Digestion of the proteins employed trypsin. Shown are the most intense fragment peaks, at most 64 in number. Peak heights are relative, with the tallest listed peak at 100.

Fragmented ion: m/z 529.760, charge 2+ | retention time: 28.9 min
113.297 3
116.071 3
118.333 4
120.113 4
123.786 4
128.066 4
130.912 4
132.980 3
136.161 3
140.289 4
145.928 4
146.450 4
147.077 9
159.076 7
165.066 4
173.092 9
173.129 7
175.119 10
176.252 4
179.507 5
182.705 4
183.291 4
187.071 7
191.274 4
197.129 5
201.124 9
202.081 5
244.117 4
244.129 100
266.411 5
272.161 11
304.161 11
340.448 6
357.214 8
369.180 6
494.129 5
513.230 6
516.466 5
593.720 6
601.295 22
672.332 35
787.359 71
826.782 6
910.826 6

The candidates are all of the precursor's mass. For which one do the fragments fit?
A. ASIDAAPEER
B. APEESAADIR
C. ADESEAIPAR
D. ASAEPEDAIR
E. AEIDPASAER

Answer: A (ASIDAAPEER). How many b and y ions does each candidate match? 7 for A, 1 for B, 2 for C, 2 for D and 2 for E.

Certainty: high
Identified fragments:
mz,ion
159.076,b2
175.119,y1
272.161,b3
304.161,y2
369.180,b4-H2O
513.230,y4-NH3
601.295,y5
672.332,y6
787.359,y7